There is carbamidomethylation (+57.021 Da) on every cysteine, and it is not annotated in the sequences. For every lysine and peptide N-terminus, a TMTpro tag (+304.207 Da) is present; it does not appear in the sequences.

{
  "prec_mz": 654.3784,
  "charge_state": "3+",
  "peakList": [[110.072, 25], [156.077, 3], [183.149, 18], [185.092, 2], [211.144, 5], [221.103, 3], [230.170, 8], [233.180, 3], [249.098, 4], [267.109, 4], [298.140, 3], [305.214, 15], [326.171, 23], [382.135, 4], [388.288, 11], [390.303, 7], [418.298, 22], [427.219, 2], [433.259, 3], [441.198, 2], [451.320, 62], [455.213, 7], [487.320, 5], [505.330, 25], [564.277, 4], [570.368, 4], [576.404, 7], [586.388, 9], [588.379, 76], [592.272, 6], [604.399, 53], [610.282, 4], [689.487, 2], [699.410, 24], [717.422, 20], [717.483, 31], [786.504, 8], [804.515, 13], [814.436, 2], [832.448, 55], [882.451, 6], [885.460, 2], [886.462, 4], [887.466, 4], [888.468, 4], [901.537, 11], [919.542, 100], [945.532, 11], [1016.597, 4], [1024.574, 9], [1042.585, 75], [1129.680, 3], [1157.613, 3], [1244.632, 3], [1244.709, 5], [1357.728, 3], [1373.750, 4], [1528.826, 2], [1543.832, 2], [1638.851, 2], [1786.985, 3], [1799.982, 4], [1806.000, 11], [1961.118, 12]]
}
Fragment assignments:
m/z 451.320: y1 +K
m/z 588.379: y2 +H
m/z 717.422: y3 +E
m/z 832.448: y4 +D
m/z 945.532: y5 +I
m/z 1042.585: y6 +P
m/z 1157.613: y7 +D
m/z 1357.728: y9 +LS
m/z 1543.832: y11 +SV
m/z 418.298: b1 +L
m/z 505.330: b2 +S
m/z 604.399: b3 +V
m/z 717.483: b4 +L
m/z 804.515: b5 +S
m/z 919.542: b6 +D
m/z 1016.597: b7 +P
m/z 1129.680: b8 +I
m/z 1244.709: b9 +D
m/z 1373.750: b10 +E
m/z 570.368: y2-H2O
m/z 699.410: y3-H2O
m/z 814.436: y4-H2O
m/z 1024.574: y6-H2O
m/z 487.320: b2-H2O
m/z 586.388: b3-H2O
m/z 786.504: b5-H2O
m/z 901.537: b6-H2O
m/z 390.303: a1
m/z 576.404: a3
m/z 689.487: a4
m/z 1961.118: precursor
m/z 183.149: internal PI-CO
m/z 211.144: internal PI
m/z 249.098: internal EH-H2O
m/z 267.109: internal EH
m/z 326.171: internal DPI
m/z 382.135: internal DEH
m/z 441.198: internal DPID
m/z 455.213: internal PIDE
m/z 592.272: internal PIDEH
m/z 110.072: H immonium
m/z 305.214: cleaved tag
Top candidate: LSVLSDPIDEHK
Confidence: 99%
Mods: only the fixed ones
Molecular formula: C75[13C]14H147N17[15N]4O27
Monoisotopic mass: 1960.1126 Da
Share of listed intensity explained: 90%
Backbone bonds with an ion: 11 of 11
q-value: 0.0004
Protein: Dystrophin-like (LOC103062955, A0A9F5MVI1)
Organism: Python bivittatus
Observed mass: 1960.113 Da
Order not fixed by the main ion series: none

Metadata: The sample under study is from Python bivittatus. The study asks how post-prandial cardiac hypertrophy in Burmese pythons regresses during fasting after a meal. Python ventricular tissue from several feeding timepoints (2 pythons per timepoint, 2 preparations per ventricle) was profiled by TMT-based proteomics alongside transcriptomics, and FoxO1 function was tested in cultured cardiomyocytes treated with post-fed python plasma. Experimental condition: material: heart ventricle tissue; mixed: pooled feeding timepoints (TMT multiplex). For digestion, trypsin was used. The instrument in this experiment was Q Exactive HF-X. The software merged each recognised isotope cluster into one peak at charge 1.